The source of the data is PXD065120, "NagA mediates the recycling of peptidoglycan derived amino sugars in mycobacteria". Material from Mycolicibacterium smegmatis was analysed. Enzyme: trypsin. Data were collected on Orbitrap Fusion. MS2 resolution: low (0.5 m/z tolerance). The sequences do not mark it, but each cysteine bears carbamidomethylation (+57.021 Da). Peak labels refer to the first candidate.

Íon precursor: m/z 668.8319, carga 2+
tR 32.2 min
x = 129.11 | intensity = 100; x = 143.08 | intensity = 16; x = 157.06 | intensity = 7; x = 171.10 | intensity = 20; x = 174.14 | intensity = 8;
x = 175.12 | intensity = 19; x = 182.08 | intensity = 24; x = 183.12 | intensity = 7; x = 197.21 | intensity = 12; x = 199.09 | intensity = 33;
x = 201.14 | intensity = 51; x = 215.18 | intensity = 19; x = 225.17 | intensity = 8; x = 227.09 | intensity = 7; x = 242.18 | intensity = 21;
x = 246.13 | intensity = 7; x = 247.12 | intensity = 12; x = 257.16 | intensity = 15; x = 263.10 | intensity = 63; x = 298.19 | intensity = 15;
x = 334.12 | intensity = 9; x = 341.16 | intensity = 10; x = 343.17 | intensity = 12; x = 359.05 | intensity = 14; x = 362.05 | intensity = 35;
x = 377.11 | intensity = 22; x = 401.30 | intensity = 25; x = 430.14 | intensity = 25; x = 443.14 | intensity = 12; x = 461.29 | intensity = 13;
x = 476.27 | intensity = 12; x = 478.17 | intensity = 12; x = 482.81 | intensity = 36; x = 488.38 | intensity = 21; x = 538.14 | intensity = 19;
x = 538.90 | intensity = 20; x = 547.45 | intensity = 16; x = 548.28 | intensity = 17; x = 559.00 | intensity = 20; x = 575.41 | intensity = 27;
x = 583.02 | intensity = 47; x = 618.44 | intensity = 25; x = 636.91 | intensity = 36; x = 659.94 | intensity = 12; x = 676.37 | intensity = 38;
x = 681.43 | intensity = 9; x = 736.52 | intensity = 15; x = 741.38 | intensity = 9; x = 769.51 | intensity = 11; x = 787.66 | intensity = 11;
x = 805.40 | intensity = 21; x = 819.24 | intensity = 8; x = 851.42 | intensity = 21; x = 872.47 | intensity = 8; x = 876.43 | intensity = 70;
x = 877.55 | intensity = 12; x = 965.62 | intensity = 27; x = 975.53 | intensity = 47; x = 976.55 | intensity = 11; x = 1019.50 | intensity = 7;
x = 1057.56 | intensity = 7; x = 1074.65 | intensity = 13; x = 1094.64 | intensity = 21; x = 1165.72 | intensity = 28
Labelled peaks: {"y1-H2O": 157.06, "y1": 175.12, "b2-NH3": 246.13, "b2": 263.10, "a3": 334.12, "b3": 362.05, "y3": 401.30, "b4-H2O": 443.14, "b4": 461.29, "y8^2": 488.38, "y4": 548.28, "parent-H2O^2": 659.94, "y5": 676.37, "y6": 805.40, "y7": 876.43, "y7 isotope": 877.55, "y8": 975.53, "y8 isotope": 976.55, "y9-NH3": 1057.56, "y9": 1074.65}
Plausible peptides:
* DM[Oxidation]VVAEKFPER (99%)
Theoretical neutral mass: 1335.6493 Da
Error: -0.0 ppm
Bond coverage: 8 of 10
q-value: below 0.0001
Source protein: Pyrroline-5-carboxylate reductase (proC, I7F763)
Position in protein: 29-39
Species: Mycolicibacterium smegmatis
Precursor neutral mass: 1335.649 Da